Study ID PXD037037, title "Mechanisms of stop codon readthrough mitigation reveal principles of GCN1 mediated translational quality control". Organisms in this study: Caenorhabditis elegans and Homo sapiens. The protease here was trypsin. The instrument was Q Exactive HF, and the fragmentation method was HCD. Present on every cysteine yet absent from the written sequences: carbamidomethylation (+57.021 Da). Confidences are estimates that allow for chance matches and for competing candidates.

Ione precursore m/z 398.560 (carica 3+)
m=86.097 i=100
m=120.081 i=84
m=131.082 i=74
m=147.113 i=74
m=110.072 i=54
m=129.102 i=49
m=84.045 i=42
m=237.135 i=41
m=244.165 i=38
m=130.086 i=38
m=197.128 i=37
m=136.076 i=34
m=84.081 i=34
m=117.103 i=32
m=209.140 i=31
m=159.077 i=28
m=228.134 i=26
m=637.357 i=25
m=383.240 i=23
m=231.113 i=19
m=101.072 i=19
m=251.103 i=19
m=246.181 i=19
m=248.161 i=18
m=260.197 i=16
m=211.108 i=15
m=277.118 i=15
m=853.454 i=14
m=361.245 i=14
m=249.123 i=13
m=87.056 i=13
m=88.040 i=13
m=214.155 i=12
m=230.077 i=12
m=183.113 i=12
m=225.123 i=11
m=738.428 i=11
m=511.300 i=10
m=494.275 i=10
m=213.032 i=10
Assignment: VQLDNLQHVK
Confidence in the match: 0.99
Next best: n/a
Modified residues: none
Monoisotopic mass: 1192.6564 Da
Share of listed intensity explained: 49%
Backbone bonds with an ion: 7 of 9
Fragment assignments:
- y1+, 147.113
- y2+, 246.181
- y3+, 383.240
- y4+, 511.300
- y6+, 738.428
- y7+, 853.454
- b2+, 228.134
- y1-H2O+, 129.102
- y1-NH3+, 130.086
- y4-NH3+, 494.275
- b2-NH3+, 211.108
- imm. Q-NH3, 84.045
- imm. K-NH3, 84.081
- imm. L/I, 86.097
- imm. N, 87.056
- imm. D, 88.040
- imm. Q, 101.072
- imm. H, 110.072